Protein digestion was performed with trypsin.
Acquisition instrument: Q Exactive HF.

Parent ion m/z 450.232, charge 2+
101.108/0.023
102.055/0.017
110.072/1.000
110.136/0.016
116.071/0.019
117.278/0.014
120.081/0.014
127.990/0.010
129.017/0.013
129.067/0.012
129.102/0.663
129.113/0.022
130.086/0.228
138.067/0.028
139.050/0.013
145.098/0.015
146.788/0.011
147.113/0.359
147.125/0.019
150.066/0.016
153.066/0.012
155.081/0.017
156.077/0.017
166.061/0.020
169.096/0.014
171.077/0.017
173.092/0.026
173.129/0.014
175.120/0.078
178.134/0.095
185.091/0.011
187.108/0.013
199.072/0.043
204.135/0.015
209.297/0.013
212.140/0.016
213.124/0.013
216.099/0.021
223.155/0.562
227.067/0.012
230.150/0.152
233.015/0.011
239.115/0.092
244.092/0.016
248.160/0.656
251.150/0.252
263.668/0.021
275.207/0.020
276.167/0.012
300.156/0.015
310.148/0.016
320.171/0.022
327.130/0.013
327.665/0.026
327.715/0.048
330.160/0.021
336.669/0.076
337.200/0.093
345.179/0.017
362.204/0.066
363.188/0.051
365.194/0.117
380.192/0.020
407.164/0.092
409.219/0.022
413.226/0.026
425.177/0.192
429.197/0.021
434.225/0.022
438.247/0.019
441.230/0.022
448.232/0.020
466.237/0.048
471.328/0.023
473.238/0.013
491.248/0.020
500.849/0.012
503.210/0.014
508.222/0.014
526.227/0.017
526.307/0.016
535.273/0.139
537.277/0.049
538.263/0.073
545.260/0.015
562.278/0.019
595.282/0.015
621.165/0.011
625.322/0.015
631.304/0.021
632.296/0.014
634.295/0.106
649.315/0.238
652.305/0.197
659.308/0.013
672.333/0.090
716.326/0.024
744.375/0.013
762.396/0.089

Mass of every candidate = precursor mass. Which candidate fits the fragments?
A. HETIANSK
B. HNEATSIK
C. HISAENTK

(C)
A count of matched b and y ions gives 2 for A, 2 for B and 11 for C.

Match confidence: 99%
Fragment ions:
| m/z | ion |
|---|---|
| 101.11 | imm. K |
| 102.06 | imm. E |
| 110.07 | imm. H |
| 129.10 | y1-H2O |
| 130.09 | y1-NH3 |
| 147.11 | y1 |
| 216.10 | int NT |
| 223.16 | a2 |
| 230.15 | y2-H2O |
| 244.09 | int EN |
| 248.16 | y2 |
| 251.15 | b2 |
| 320.17 | b3-H2O |
| 345.18 | y3-NH3 |
| 362.20 | y3 |
| 409.22 | b4 |
| 441.23 | prec-H2O²⁺ |
| 473.24 | y4-H2O |
| 491.25 | y4 |
| 538.26 | b5 |
| 545.26 | y5-NH3 |
| 562.28 | y5 |
| 631.30 | y6-H2O |
| 634.30 | b6-H2O |
| 649.32 | y6 |
| 652.31 | b6 |
| 762.40 | y7 |